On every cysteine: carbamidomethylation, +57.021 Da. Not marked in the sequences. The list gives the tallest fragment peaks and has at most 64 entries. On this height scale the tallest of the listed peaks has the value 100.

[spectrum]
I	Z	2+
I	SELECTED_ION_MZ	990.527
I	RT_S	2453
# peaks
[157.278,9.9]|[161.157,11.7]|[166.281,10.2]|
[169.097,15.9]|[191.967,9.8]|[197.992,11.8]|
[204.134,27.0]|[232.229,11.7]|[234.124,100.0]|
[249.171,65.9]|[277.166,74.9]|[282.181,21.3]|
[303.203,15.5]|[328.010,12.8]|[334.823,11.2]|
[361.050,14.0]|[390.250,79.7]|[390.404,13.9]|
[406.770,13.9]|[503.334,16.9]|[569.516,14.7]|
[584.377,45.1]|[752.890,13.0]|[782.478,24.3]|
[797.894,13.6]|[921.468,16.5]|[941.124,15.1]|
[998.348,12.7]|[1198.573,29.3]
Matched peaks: {"y2 +GK": 204.134, "y3 +V": 303.203, "y6 +PAL": 584.377, "y8 +PT": 782.478, "b2 +(+26.02)-IH": 277.166, "b3 +L": 390.250, "b4 +L": 503.334, "b8": 921.468, "b10 +NY": 1198.573, "a2": 249.171, "int PA": 169.097, "int PAL": 282.181}
Sequence: (+26.02)-IHLLSESDNYPTPALVGK [outside chance, 35%]
Precursor neutral mass: 1979.039 Da

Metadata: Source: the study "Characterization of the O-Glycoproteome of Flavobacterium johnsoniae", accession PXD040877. The sample material stems from Flavobacterium johnsoniae UW101. Recorded for this sample: strain: UW101; extract: SDS-PAGE gel bands, trypsin digest. The protein sample was treated with trypsin for digestion. Run on Orbitrap Fusion Lumos.